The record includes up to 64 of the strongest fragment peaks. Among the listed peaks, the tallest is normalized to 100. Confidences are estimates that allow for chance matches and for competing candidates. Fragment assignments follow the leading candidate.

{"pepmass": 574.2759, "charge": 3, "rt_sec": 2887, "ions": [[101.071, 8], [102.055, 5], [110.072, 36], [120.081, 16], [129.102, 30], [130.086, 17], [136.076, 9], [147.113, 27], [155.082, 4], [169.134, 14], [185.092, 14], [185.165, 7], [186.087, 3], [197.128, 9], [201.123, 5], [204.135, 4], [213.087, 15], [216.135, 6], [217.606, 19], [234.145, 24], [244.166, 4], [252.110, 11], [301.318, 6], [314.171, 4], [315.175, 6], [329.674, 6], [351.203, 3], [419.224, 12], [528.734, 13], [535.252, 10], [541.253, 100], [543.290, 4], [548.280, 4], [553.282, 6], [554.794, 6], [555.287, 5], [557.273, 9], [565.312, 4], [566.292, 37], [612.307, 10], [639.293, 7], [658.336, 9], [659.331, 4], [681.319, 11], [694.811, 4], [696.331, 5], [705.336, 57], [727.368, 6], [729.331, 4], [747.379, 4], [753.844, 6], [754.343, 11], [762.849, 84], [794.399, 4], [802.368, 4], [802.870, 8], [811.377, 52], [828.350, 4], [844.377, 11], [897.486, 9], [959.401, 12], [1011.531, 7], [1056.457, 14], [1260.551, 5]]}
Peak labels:
ion	m/z
immonium Q	101.07
immonium E	102.06
immonium F	120.08
y1-H2O	129.10
y1-NH3	130.09
y1	147.11
a2	169.13
PD-CO internal	185.09
GQ internal	186.09
b2	197.13
PD internal	213.09
y2-H2O	216.14
y2	234.15
RSA internal	315.18
y4	419.22
y15+++	541.25
y5-H2O	548.28
y10++	554.79
y5	566.29
y11++	612.31
y6	681.32
y13-H2O++	696.33
y13++	705.34
y14-H2O++	753.84
y14-NH3++	754.34
y14++	762.85
y7	794.40
y15-H2O++	802.37
y15-NH3++	802.87
y15++	811.38
Match: VPDGEDRSALDFGQSK (secure)
PTMs: none
Calculated monoisotopic mass: 1719.8064 Da
Bond coverage: 11 of 15
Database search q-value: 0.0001
Species: Mus musculus
Neutral mass: 1719.806 Da
Residues whose order the peaks leave open: G4-E5, R7-A9, G13-Q14

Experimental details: In terms of species, the sample is from Mus musculus. Sample details: strain: C57BL/10J; extract: SDS lysate, MED FASP LysC and trypsin digest. For digestion, trypsin was used. Spectra from Q Exactive HF, fragmentation method HCD.